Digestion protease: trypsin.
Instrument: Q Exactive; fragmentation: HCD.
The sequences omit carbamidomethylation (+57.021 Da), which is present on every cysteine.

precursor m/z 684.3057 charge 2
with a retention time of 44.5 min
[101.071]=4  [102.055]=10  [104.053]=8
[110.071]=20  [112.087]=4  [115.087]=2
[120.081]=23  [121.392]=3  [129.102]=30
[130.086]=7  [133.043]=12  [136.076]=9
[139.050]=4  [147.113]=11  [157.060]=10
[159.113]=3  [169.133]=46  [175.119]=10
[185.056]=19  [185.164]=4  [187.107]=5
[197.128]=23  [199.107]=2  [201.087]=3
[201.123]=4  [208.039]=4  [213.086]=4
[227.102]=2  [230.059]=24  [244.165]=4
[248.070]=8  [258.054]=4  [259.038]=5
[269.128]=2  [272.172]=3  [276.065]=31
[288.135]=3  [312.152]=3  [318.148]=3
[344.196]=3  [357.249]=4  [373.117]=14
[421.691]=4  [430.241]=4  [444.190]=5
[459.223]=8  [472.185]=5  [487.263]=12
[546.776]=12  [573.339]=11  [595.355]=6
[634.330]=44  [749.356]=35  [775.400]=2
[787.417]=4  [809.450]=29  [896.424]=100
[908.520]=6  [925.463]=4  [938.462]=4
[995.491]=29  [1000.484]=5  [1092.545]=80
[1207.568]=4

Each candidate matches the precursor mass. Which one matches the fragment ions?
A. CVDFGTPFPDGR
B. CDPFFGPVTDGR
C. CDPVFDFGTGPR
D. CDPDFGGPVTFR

Answer: C (CDPVFDFGTGPR).

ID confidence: 99%
Matched peaks: 112.087 is immonium R-NH3, 120.081 is immonium F, 133.043 is a1, 169.133 is int. PV-CO, 175.119 is y1, 197.128 is int. PV, 213.086 is int. DP, 248.070 is a2, 258.054 is b2-H2O, 272.172 is y2, 276.065 is b2, 344.196 is int. PVF, 373.117 is b3, 430.241 is y4, 444.190 is a4, 459.223 is int. DPVF, 472.185 is b4, 487.263 is y5, 546.776 is y10(2+), 634.330 is y6, 749.356 is y7, 896.424 is y8, 995.491 is y9, 1092.545 is y10, 1207.568 is y11